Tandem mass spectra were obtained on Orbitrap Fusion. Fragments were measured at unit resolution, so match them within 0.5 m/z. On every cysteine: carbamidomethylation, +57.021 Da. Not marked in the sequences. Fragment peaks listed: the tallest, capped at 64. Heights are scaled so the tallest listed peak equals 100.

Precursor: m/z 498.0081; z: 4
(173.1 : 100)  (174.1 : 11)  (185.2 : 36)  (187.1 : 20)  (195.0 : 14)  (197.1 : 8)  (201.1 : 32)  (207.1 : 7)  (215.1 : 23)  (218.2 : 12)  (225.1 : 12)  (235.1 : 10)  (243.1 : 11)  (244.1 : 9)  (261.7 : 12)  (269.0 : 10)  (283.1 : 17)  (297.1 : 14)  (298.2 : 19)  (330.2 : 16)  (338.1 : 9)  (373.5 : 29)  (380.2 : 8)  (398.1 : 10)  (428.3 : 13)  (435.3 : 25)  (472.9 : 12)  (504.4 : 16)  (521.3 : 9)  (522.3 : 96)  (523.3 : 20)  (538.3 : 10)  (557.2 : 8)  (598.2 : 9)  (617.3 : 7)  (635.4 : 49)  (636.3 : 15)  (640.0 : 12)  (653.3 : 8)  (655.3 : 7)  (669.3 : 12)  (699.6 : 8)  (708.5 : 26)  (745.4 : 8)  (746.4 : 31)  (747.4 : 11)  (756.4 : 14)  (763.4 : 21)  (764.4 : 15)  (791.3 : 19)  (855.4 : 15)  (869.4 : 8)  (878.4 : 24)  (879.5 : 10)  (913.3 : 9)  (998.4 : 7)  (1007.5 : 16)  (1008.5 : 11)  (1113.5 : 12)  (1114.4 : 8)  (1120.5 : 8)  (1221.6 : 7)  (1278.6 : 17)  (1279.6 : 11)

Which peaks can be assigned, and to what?
173.1 a2; 522.3 y4; 635.4 y5; 185.2 y1; 201.1 b2; 746.4 y6-NH3; 708.5 y12(2+); 435.3 y3; 878.4 y7; 763.4 y6; 523.3 y4 iso1; 298.2 y2; 1278.6 y11; 1007.5 y8; 504.4 y8(2+); 636.3 y5 iso1; 261.7 y4(2+); 218.2 y3(2+); 472.9 y12(3+); 640.0 y11(2+); 1279.6 y11 iso1; 1008.5 y8 iso1; 747.4 y6-NH3 iso1; 879.5 y7 iso1; 1120.5 y9; 745.4 y6-H2O; 557.2 b5-NH3; 869.4 b8; 617.3 y5-H2O; 1221.6 y10

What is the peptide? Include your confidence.
ISIEMHGTLEDQLSHLR(+10.01)
Probability correct: 99%